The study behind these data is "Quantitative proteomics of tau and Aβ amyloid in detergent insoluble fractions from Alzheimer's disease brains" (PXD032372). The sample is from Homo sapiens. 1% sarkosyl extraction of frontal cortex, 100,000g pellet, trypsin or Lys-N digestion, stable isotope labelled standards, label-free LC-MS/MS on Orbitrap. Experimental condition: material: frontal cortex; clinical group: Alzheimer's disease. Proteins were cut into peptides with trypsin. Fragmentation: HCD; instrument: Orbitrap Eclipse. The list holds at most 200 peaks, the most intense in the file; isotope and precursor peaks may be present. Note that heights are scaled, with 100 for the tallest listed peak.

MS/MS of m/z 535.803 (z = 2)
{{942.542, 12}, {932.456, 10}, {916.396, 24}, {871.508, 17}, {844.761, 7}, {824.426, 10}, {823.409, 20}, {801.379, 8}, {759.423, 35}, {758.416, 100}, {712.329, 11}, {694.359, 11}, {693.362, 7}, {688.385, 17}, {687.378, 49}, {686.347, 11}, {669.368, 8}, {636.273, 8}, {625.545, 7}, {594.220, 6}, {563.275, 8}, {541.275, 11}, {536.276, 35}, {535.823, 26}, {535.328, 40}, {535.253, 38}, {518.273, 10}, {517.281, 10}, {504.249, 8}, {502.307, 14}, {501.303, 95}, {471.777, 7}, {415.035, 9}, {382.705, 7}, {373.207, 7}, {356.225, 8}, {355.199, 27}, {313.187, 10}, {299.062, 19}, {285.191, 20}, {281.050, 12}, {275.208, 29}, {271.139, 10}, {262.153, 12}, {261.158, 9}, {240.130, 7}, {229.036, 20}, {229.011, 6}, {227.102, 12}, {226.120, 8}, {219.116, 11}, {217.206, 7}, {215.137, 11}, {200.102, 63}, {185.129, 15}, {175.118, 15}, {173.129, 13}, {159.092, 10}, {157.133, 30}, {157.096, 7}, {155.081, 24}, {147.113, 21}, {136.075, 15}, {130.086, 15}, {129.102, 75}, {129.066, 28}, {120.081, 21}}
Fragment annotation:
b2	129.066
y1-H2O	129.102
y1-NH3	130.086
y1	147.113
int(AI-CO)	157.133
immonium W	159.092
int(AI)	185.129
b3	200.102
int(PE)	227.102
y2	275.208
a4	285.191
b4	313.187
int(PEK)	355.199
y8++	471.777
y4	501.303
y4 iso1	502.307
int(WPEK)	541.275
y5-H2O	669.368
y5	687.378
y5 iso1	688.385
y6	758.416
y6 iso1	759.423
y7	871.508
y8	942.542
Interpretation: GAAIAWPEKK, 0.99
Modified residues: none
Molecular formula: C50H79N13O13
Theoretical neutral mass: 1069.5920 Da
Intensity explained: 56%
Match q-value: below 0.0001
Source protein: Calmodulin-regulated spectrin-associated protein 1 (CAMSAP1, Q5T5Y3)
Measured neutral mass: 1069.591 Da
Stretches of unproven order: G1-A2, P7-E8